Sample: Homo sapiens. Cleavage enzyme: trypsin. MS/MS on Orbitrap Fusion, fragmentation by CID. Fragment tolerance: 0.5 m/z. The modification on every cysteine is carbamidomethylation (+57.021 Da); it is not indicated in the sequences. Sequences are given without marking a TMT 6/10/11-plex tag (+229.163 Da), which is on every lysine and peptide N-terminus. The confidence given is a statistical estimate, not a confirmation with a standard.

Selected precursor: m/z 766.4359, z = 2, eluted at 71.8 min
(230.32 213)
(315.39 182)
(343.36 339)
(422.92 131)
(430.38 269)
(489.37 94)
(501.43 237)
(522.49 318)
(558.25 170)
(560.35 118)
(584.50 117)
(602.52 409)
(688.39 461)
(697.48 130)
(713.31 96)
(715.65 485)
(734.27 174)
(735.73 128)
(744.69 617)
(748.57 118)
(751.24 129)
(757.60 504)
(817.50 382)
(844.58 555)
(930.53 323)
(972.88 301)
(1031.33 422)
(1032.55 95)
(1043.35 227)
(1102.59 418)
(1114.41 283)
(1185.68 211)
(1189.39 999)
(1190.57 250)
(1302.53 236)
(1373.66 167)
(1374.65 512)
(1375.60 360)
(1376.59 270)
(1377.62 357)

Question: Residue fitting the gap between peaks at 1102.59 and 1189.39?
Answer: The residue matching the gap of 86.80 is serine (S), residue mass 87.03.

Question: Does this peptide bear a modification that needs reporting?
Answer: No modification to report.

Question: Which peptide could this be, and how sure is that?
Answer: LSATLEQAAATAR
P(correct): 0.99

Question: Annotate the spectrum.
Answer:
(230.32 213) unknown
(315.39 182) a1
(343.36 339) b1
(422.92 131) unknown
(430.38 269) b2
(489.37 94) y5
(501.43 237) b3
(522.49 318) unknown
(558.25 170) unknown
(560.35 118) y6
(584.50 117) b4-H2O
(602.52 409) b4
(688.39 461) y7
(697.48 130) b5-H2O
(713.31 96) unknown
(715.65 485) b5
(734.27 174) unknown
(735.73 128) unknown
(744.69 617) unknown
(748.57 118) unknown
(751.24 129) unknown
(757.60 504) prec-H2O++
(817.50 382) y8
(844.58 555) b6
(930.53 323) y9
(972.88 301) unknown
(1031.33 422) y10
(1032.55 95) unknown
(1043.35 227) unknown
(1102.59 418) y11
(1114.41 283) unknown
(1185.68 211) b10
(1189.39 999) y12
(1190.57 250) y12 13C
(1302.53 236) unknown
(1373.66 167) unknown
(1374.65 512) unknown
(1375.60 360) unknown
(1376.59 270) unknown
(1377.62 357) unknown

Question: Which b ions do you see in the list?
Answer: b1, b2, b3, b4, b5, b6 and b10.

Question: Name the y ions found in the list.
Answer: y5, y6, y7, y8, y9, y10, y11 and y12.